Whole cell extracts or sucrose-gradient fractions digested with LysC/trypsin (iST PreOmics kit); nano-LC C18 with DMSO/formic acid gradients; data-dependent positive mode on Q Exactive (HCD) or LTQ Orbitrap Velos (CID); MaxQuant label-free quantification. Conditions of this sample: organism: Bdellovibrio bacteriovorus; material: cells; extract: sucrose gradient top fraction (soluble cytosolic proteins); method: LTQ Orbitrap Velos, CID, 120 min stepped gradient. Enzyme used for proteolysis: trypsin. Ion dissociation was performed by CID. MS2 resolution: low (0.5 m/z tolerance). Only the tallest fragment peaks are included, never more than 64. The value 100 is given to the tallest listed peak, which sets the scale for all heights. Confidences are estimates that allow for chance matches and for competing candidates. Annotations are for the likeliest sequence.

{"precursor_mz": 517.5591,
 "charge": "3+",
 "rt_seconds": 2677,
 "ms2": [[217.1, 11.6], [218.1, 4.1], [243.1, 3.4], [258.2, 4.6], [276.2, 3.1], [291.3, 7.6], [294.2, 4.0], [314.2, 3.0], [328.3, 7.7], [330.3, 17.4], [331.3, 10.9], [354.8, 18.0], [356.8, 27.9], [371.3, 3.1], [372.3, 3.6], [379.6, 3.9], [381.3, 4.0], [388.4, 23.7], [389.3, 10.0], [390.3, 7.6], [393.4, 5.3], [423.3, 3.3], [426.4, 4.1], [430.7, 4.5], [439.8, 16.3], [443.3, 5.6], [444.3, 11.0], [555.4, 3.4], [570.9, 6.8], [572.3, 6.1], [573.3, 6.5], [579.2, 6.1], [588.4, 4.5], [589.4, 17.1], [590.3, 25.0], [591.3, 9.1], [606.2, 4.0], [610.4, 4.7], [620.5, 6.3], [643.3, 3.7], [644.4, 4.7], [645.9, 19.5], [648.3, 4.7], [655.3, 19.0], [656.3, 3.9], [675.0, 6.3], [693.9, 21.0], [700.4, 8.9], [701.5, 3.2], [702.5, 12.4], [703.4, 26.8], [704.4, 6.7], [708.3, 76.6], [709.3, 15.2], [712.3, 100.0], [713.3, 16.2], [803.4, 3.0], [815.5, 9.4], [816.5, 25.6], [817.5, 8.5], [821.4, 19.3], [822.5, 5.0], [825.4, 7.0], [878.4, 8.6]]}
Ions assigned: y2+ +M(ox)K at 294.2 | y5+ +M(ox)DV at 655.3 | y6+ +G at 712.3 | y6++ at 356.8 | y7+ +L at 825.4 | y10++ +HQE at 610.4 | y11++ +A at 645.9 | b2-H2O+ at 243.1 | b5-H2O+ at 579.2 | b6-H2O+ at 708.3 | b6-H2O++ at 354.8 | b7-H2O+ at 821.4 | b8-H2O+ at 878.4 | b8-H2O++ at 439.8 | b12-H2O++ at 693.9 | y5+ M+1 at 656.3 | b6-H2O+ M+1 at 709.3 | y6+ M+1 at 713.3 | b7-H2O+ M+1 at 822.5
Possible sequences: {"EMAHQELGM(ox)DVM(ox)K": "secure, 99%"}
PTMs: oxidation on M9 and oxidation on M12
Chemical formula: C62H103N17O23S3
Calculated mass: 1549.6575 Da
Backbone bonds with an ion: 6 of 12
Observed mass: 1549.655 Da
Order taken from the database: E1-M2, H4-E6, M9-V11, M12-K13